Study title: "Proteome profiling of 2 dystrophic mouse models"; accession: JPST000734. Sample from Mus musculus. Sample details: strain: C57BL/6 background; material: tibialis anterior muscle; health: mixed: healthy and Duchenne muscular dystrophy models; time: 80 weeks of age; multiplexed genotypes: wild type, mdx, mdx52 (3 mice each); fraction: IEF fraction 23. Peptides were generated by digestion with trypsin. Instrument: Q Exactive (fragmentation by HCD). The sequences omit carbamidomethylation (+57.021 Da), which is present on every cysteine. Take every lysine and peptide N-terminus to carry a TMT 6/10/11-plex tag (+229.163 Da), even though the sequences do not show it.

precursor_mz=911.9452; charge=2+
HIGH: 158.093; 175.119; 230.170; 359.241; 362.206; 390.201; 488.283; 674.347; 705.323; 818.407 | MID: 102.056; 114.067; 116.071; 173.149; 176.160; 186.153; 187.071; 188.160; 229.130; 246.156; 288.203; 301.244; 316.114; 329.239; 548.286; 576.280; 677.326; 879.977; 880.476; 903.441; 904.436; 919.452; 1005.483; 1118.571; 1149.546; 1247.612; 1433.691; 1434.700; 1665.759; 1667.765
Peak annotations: 175.119 [y(1)], 246.156 [y(2)], 359.241 [y(3)], 488.283 [y(4)], 674.347 [y(6)], 904.436 [y(8)], 1005.483 [y(9)], 1118.571 [y(10)], 1247.612 [y(11)], 1433.691 [y(12)], 390.201 [b(1)], 576.280 [b(2)], 705.323 [b(3)], 818.407 [b(4)], 919.452 [b(5)], 1149.546 [b(7)], 158.093 [y(1)-NH3], 229.130 [y(2)-NH3], 362.206 [a(1)], 548.286 [a(2)], 677.326 [a(3)], 903.441 [p-NH3^2+], 187.071 [int(EG)], 316.114 [int(EGE)], 102.056 [immonium E], 230.170 [intact tag], 1434.700 [y(12) isotope]
Candidates:
1) CWELTTEGEEIAR: confident
Molecular formula: C75[13C]4H124N19[15N]O27S; Cleavages seen: 10 of 12; Precursor neutral mass: 1821.876 Da